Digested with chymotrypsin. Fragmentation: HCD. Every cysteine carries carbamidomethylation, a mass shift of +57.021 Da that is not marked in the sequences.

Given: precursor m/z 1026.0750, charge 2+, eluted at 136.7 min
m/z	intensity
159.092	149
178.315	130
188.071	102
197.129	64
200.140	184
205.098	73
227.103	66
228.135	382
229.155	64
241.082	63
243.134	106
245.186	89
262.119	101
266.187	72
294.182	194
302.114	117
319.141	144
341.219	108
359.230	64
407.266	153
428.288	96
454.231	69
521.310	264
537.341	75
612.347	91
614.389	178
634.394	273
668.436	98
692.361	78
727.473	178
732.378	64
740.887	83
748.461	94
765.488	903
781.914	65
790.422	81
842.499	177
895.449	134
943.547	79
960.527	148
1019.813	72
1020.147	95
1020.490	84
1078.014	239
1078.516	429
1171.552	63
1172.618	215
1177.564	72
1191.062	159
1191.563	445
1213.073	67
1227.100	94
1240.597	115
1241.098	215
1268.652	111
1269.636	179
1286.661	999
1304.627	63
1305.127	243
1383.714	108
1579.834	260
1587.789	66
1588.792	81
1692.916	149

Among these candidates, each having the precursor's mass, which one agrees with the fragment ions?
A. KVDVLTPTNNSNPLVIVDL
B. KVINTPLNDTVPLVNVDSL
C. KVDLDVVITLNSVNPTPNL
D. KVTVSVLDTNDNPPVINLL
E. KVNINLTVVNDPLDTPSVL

D, i.e. KVTVSVLDTNDNPPVINLL. Matching the b and y ions to the spectrum gives 1 for A, 1 for B, 1 for C, 18 for D and 2 for E.

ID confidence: very strong
Assignments: 197.129 = PV internal; 200.140 = IN-CO internal; 228.135 = IN internal; 245.186 = y2; 294.182 = PPV internal; 341.219 = y3-H2O; 359.230 = y3; 407.266 = PPVI internal; 428.288 = b4; 521.310 = PPVIN internal; 537.341 = PVINL internal; 614.389 = b6; 634.394 = PPVINL internal; 668.436 = y6; 692.361 = b13^2; 727.473 = b7; 732.378 = b14-NH3^2; 740.887 = b14^2; 748.461 = y7-NH3; 765.488 = y7; 781.914 = b15-NH3^2; 790.422 = b15^2; 842.499 = b8; 943.547 = b9; 960.527 = b18^2; 1172.618 = b11; 1268.652 = b12-H2O; 1269.636 = b12-NH3; 1286.661 = b12; 1383.714 = b13; 1579.834 = b15; 1692.916 = b16